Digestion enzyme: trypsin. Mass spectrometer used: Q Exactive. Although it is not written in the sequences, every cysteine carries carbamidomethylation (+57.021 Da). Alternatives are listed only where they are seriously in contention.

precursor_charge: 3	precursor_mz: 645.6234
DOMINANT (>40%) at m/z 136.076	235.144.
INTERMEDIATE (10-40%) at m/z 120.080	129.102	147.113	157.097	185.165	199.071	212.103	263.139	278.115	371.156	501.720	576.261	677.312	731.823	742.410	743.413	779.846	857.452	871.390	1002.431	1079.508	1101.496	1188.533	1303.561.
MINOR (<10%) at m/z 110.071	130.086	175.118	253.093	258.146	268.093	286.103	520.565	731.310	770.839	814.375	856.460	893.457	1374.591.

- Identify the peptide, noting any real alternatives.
  VYNPSADSVMGHTGNEEK (confidence 99%)

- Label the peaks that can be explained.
  110.071	immonium H
129.102	y(1)-H2O
130.086	y(1)-NH3
136.076	immonium Y
147.113	y(1)
212.103	int(NP)
235.144	a(2)
258.146	y(2)-H2O
263.139	b(2)
278.115	int(YN)
371.156	int(PSAD)
501.720	y(9)²⁺
576.261	y(5)
677.312	y(6)
731.310	y(14)²⁺
770.839	y(15)-H2O²⁺
779.846	y(15)²⁺
814.375	y(7)
871.390	y(8)
1002.431	y(9)
1101.496	y(10)
1188.533	y(11)
1303.561	y(12)
1374.591	y(13)